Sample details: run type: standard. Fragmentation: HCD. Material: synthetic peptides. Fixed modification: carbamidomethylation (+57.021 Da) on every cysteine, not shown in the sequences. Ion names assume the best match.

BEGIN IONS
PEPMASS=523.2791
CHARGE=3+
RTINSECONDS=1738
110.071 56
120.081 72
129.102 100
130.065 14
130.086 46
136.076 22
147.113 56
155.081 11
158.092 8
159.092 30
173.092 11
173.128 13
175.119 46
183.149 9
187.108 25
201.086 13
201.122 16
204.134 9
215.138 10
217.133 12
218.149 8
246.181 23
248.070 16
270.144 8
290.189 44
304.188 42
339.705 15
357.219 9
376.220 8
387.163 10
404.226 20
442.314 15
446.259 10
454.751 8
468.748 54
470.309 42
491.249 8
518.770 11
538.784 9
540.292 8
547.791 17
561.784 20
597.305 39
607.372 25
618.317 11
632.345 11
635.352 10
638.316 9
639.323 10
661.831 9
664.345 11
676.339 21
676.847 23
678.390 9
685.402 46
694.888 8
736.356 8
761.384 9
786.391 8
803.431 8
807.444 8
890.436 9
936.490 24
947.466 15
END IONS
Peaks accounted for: Imm-H 110.071, y(1)-H2O+ 129.102, y(1)-NH3+ 130.086, y(1)+ 147.113, Imm-W 159.092, AE-CO internal 173.092, AE internal 201.086, y(2)+ 246.181, b(5)++ 304.188, b(6)++ 339.705, b(3)+ 357.219, EWA internal 387.163, b(7)++ 404.226, a(4)+ 442.314, y(4)+ 446.259, b(8)++ 468.748, b(4)+ 470.309, b(9)++ 561.784, b(10)++ 597.305, b(5)+ 607.372, y(5)+ 632.345, b(11)++ 661.831, y(6)+ 761.384, b(7)+ 807.444, y(7)+ 890.436, b(8)+ 936.490
Best candidate: SRLLHAEEWAEVK
Confidence: secure, 99%
Not ruled out: none
PTMs: none
Molecular formula: C70H110N20O21
Calculated monoisotopic mass: 1566.8154 Da
Error: +0.0 ppm
Share of listed intensity explained: 54%
Bond coverage: 10 of 12
Precursor neutral mass: 1566.815 Da
Residues the ladder does not order: S1-L3